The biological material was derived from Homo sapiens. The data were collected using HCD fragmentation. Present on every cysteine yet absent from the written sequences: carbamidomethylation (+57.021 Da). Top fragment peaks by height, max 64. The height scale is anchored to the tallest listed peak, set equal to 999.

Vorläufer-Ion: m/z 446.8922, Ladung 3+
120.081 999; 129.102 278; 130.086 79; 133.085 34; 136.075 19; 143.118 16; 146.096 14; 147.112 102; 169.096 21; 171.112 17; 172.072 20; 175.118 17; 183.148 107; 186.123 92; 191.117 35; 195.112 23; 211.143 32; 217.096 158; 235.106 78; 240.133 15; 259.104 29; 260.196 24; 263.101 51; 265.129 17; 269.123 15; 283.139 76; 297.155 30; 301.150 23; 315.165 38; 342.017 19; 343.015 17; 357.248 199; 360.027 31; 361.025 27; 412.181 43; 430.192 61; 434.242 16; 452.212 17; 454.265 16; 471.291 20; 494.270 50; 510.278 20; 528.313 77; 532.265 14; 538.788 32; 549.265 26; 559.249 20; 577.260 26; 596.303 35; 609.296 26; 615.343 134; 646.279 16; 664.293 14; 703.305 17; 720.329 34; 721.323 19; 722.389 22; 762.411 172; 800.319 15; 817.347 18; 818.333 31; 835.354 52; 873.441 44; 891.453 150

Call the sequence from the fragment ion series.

Converting the precursor at m/z 446.8922 (3+) to neutral mass gives 1337.655 Da.

From a start of water plus a proton (19.018), the y ions read from the C-terminal end:
y1 147.112: +128.094 = K
y2 260.196: +113.084 = L/I
y3 357.248: +97.052 = P
y4 471.291: +114.043 = N
y5 528.313: +57.022 = G
y6 615.343: +87.030 = S
y7 762.411: +147.068 = F
y8 891.453: +129.042 = E
MH+ - last y ion: 447.21 = a gap, left open

Reading from the N-terminal end, the b series starts at a proton (1.007):
b2 263.101: +262.094 = perhaps D + F, or M + M (order unknown)
b(n) 577.260: +314.159 = perhaps K + W (order unknown)

Given the precursor mass, the b ion at 263.101 and the y ion at 891.453 break bonds that are 185.12 apart: perhaps G + K (order unknown)

That gives {262.094}{185.12}EFSGNPLK; these steps do not settle the rest. L is written for L/I.

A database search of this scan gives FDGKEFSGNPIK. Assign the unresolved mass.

Gap 262.094 -> FD (262.095)
Gap 185.12 -> GK (185.116)
Calculated mass 1337.662 Da; observed 1337.655 Da.

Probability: 99%
Peak labels: {"147.112": "y1", "260.196": "y2", "357.248": "y3", "471.291": "y4", "528.313": "y5", "615.343": "y6", "762.411": "y7", "891.453": "y8", "510.278": "y9^2+", "538.788": "y10^2+", "596.303": "y11^2+", "263.101": "b2", "577.260": "b5", "129.102": "y1-H2O", "130.086": "y1-NH3", "454.265": "y4-NH3", "873.441": "y8-H2O", "559.249": "b5-H2O", "235.106": "a2", "549.265": "a5", "172.072": "internal-GN", "183.148": "internal-PI-CO", "186.123": "internal-GK", "211.143": "internal-PI", "259.104": "internal-SGN", "269.123": "internal-GNP", "297.155": "internal-GKE-H2O", "301.150": "internal-DGK", "315.165": "internal-GKE", "430.192": "internal-DGKE", "120.081": "immonium F"}